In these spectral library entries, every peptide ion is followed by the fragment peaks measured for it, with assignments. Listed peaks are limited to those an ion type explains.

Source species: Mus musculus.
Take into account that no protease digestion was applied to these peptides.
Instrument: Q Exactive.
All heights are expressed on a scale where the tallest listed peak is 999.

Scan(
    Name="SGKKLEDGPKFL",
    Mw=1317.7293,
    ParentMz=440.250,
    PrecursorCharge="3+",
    peak_list=[(102.06, 82, "imm E"), (120.08, 999, "imm F"), (132.10, 243, "y1"), (145.06, 83, "b2"), (279.17, 160, "y2"), (283.18, 106, "internal GPK"), (430.24, 92, "internal GPKF"), (643.37, 121, "b6"), (676.36, 65, "y6"), (758.40, 75, "b7"), (815.42, 101, "b8"), (912.48, 75, "b9"), (1022.56, 97, "b10-H2O"), (1040.57, 347, "b10"), (1159.65, 312, "a11"), (1169.62, 355, "b11-H2O"), (1187.63, 363, "b11")]
)
Posterior probability: 0.99

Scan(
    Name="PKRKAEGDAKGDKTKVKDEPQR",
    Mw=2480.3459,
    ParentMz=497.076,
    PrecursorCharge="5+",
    peak_list=[(101.07, 18, "imm Q"), (102.06, 17, "imm E"), (175.12, 27, "y1"), (400.23, 51, "y3"), (529.27, 31, "y4"), (541.30, 10, "b10^2"), (627.33, 13, "b12^2"), (644.29, 23, "y5"), (700.88, 17, "y12^2"), (710.42, 12, "b6"), (772.38, 19, "y6"), (882.46, 55, "b8"), (953.51, 26, "b9"), (1100.59, 18, "y9"), (1192.64, 27, "y21^2"), (1228.68, 21, "y10"), (1253.66, 23, "b12"), (1381.75, 35, "b13"), (1599.88, 64, "y14"), (2481.34, 999, "precursor")]
)
Posterior probability: 0.99

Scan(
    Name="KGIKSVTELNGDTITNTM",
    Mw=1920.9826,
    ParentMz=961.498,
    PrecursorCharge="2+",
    peak_list=[(215.14, 153, "internal TI"), (216.10, 528, "internal TN"), (233.09, 196, "y2-H2O"), (251.11, 337, "y2"), (317.14, 266, "internal TNT"), (347.14, 236, "y3-H2O"), (348.12, 173, "y3-NH3"), (427.30, 230, "b4"), (448.18, 342, "y4-H2O"), (449.17, 216, "y4-NH3"), (466.19, 235, "y4"), (613.40, 199, "b6"), (843.49, 269, "b8"), (956.58, 414, "b9"), (1070.62, 313, "b10"), (1242.66, 626, "b12"), (1325.71, 669, "b13-H2O"), (1343.72, 657, "b13"), (1438.79, 454, "b14-H2O"), (1456.80, 999, "b14"), (1539.83, 381, "b15-H2O"), (1557.86, 496, "b15"), (1653.87, 230, "b16-H2O"), (1671.88, 546, "b16"), (1754.91, 277, "b17-H2O"), (1772.93, 512, "b17")]
)
Posterior probability: 0.99